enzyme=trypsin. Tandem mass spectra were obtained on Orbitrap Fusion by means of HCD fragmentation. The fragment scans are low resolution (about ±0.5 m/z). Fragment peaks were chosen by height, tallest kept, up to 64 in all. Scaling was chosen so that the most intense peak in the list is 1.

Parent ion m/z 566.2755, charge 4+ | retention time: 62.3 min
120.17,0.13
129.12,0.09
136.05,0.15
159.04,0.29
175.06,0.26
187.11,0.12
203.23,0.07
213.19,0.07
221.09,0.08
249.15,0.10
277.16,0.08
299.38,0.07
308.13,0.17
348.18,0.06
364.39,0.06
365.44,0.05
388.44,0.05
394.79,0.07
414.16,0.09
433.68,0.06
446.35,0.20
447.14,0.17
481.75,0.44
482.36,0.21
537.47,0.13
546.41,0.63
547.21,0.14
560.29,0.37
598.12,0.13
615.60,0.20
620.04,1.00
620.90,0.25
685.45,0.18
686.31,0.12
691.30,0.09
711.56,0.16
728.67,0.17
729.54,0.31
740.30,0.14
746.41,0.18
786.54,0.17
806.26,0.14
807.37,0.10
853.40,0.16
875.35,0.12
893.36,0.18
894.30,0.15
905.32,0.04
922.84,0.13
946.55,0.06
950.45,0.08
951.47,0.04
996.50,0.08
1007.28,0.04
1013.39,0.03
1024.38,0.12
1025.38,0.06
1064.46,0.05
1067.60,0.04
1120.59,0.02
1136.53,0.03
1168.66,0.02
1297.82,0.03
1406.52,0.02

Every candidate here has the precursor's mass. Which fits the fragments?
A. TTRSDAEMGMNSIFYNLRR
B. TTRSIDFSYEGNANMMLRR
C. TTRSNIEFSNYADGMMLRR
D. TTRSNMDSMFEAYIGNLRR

Best fit: D
Matches (b and y ions) = 7 for A, 4 for B, 4 for C and 20 for D.

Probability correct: 0.99
Peak assignments: y1 at 175.06 | y5 at 615.60 | y5++ at 308.13 | y8++ at 481.75 | y9++ at 546.41 | y10++ at 620.04 | y11++ at 685.45 | y13++ at 786.54 | b2 at 203.23 | b5 at 560.29 | b6 at 691.30 | b7 at 806.26 | b8 at 893.36 | b9 at 1024.38 | y6-NH3 at 711.56 | y9-H2O++ at 537.47 | b8-H2O at 875.35 | b4 or y7++ at 446.35 | y6 or y12++ at 728.67 | Imm-F at 120.17 | Imm-Y at 136.05 | b9 isotope at 1025.38